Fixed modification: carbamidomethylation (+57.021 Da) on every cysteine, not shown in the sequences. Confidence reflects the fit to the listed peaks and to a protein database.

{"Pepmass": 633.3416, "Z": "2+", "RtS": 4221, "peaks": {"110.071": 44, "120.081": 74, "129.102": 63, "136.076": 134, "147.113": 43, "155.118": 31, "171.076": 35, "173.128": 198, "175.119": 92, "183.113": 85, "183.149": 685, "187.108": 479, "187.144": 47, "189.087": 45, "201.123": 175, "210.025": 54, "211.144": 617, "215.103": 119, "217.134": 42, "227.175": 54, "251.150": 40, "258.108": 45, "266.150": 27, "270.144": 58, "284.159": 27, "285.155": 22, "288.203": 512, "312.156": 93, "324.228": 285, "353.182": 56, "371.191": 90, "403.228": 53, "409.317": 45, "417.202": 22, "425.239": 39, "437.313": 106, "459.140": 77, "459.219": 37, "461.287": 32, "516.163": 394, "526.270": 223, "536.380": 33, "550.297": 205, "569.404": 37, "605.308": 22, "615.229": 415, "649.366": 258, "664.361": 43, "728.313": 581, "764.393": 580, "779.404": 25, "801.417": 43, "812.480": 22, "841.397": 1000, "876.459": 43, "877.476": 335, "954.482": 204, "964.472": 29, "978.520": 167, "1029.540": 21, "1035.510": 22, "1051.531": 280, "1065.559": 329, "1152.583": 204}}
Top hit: LSSTLDVFDLR
Match confidence: very high, 99%
Not ruled out: none close
Modified residues: none; Molecular formula: C56H92N14O19; Bond coverage: 10 of 10; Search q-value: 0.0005; Protein: Sedlin (SMACR_06185, A0A8S8ZVD8); Position in protein: 49-59; Species: Sordaria macrospora; Cleavage: one end was not made by the enzyme; Residues the ladder does not order: none
Fragment ions: y1 (175.119), y2 (288.203), y3 (403.228), y4 (550.297), y5 (649.366), y6 (764.393), y7 (877.476), y8 (978.520), y9 (1065.559), y10 (1152.583), b2 (201.123), b2-H2O (183.113), b3-H2O (270.144), b4-H2O (371.191), a2 (173.128), imm. F (120.081)

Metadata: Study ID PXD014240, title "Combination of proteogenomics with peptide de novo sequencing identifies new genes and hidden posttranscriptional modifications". Sampled organism(s): Sordaria macrospora. Experimental condition: strain: R19027 (wild type); genotype: wild type; genome: PRJNA391581; material: mycelium; time: 7 days; medium: BMM liquid medium; method: trypsin digestion, pH 8. The proteins had been digested by trypsin.